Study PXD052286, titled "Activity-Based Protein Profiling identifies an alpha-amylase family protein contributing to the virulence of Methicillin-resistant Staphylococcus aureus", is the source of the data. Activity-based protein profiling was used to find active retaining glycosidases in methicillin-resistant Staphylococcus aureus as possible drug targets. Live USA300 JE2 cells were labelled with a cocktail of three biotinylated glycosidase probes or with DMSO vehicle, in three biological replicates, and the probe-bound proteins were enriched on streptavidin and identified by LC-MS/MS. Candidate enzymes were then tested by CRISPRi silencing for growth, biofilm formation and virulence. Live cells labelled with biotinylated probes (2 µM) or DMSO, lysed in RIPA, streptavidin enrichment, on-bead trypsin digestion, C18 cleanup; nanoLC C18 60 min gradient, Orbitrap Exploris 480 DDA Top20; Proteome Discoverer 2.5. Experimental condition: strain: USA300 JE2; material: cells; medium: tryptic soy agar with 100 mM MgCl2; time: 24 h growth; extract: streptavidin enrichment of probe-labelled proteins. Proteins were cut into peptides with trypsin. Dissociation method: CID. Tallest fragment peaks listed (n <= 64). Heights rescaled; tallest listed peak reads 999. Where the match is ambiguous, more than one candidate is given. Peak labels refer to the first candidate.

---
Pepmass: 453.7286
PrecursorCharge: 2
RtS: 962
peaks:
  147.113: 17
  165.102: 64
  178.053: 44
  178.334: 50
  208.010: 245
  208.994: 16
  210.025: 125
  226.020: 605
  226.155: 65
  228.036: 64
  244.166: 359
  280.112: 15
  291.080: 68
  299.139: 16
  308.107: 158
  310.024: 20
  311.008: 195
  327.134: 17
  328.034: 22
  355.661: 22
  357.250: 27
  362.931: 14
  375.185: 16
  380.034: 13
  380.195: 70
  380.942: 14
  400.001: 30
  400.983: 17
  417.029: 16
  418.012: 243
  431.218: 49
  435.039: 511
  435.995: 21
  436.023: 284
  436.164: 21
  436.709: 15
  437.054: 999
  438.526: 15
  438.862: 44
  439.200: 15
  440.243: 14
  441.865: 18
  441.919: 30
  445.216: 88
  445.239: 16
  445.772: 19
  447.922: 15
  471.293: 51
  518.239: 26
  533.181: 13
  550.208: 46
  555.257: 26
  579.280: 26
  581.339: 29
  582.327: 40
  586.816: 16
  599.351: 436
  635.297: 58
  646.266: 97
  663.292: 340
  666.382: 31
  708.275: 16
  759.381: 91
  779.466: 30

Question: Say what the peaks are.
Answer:
- 147.113: y1 +K
- 244.166: y2 +P
- 357.250: y3 +I
- 471.293: y4 +N
- 599.351: y5 +Q
- 759.381: y6 +C(cam)
- 380.195: y6 2+
- 308.107: b2 +FC(cam)
- 436.164: b3 +Q
- 550.208: b4 +N
- 663.292: b5 +I
- 226.155: y2-H2O
- 582.327: y5-NH3
- 533.181: b4-NH3
- 646.266: b5-NH3
- 280.112: a2
- 635.297: a5
- 445.216: precursor-NH3 2+

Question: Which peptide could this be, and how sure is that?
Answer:
1) FC(cam)QNIPK - 0.99

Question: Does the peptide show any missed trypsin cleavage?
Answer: Zero missed sites.

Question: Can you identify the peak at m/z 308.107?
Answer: Ion: b2. m/z: 308.107. Corresponds to the first 2 residues (FC), charge 1+.

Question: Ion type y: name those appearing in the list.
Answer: y1, y2, y3, y4, y5 and y6.

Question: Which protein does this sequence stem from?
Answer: Myosin-crossreactive antigen (NCTC7972_01838, A0A8G2I167), residues 335 to 341 (shared; other genes: 13).